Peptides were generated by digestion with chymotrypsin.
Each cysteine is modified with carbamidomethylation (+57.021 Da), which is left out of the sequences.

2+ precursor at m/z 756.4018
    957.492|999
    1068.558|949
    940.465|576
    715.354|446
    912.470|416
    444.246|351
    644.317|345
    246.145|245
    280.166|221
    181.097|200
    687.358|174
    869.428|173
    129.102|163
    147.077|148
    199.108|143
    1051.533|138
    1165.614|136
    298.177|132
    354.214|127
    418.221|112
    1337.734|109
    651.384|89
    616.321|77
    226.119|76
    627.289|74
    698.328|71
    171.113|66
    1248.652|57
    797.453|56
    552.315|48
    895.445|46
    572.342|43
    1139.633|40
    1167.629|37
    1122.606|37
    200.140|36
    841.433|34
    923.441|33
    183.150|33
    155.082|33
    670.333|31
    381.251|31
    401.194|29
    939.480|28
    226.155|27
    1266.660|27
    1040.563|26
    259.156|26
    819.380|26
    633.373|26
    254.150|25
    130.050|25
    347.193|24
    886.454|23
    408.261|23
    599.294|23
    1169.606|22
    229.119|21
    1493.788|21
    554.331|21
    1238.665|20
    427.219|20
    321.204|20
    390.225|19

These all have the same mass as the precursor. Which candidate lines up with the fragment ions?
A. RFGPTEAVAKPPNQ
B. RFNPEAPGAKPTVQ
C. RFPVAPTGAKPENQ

B - RFNPEAPGAKPTVQ. Number of matched b and y ions: 1 for A, 14 for B and 1 for C.

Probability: 99%
Matched peaks: 130.050 is y1-NH3, 147.077 is y1, 155.082 is internal-PG, 171.113 is internal-PT-CO, 181.097 is internal-PT-H2O, 199.108 is internal-PT, 200.140 is internal-AK, 226.119 is internal-APG, 226.155 is internal-KP, 229.119 is y2-NH3, 246.145 is y2, 280.166 is internal-PTV-H2O, 298.177 is internal-PTV, 347.193 is y3, 354.214 is internal-PGAK, 390.225 is a3, 401.194 is b3-NH3, 418.221 is b3, 427.219 is y4-NH3, 444.246 is y4, 552.315 is internal-PGAKPT, 554.331 is y5-H2O, 572.342 is y5, 616.321 is a5, 627.289 is b5-NH3, 644.317 is b5, 687.358 is a6, 698.328 is b6-NH3, 715.354 is b6, 797.453 is y8, 841.433 is a8, 869.428 is b8, 912.470 is a9, 923.441 is b9-NH3, 940.465 is b9, 1040.563 is a10, 1051.533 is b10-NH3, 1068.558 is b10, 1165.614 is b11, 1238.665 is a12, 1248.652 is b12-H2O, 1266.660 is b12